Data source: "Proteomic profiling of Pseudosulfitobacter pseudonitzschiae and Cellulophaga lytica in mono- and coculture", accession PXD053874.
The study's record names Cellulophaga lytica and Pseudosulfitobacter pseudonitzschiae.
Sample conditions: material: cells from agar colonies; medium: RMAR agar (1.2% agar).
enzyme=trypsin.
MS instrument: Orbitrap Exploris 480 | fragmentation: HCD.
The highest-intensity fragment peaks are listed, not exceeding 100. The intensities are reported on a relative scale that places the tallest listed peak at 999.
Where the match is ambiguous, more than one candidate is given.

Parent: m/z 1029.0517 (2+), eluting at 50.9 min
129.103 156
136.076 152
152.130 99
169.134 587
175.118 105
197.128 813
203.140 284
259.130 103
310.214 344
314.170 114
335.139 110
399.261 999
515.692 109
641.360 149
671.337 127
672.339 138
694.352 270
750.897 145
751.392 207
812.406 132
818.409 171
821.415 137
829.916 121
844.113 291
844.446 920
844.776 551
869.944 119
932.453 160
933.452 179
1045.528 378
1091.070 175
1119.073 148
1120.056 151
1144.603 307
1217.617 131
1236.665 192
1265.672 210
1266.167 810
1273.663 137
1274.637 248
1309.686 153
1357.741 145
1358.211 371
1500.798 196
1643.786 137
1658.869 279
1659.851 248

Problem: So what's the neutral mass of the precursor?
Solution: 2056.089 Da, calculated as (m/z − 1.00728) × 2.

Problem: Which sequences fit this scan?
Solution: KGQDELFNLVENLGTPVIA (confidence 99%)

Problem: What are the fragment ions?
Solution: y4 (399.261), b9 (1045.528), PVI internal (310.214), b10 (1144.603), y2 (203.140), b15 (1658.869), b12++ (694.352), b13++ M+1 (751.392), b13 (1500.798), b8 M+1 (933.452), b7 (818.409), b8 (932.453), b13++ (750.897), b11 (1273.663), b15-NH3++ (821.415), b6 (671.337), b15++ (829.916), b16-NH3++ (869.944)

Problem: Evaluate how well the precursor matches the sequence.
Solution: Calculated m/z: 1029.0493; error: +2.3 ppm.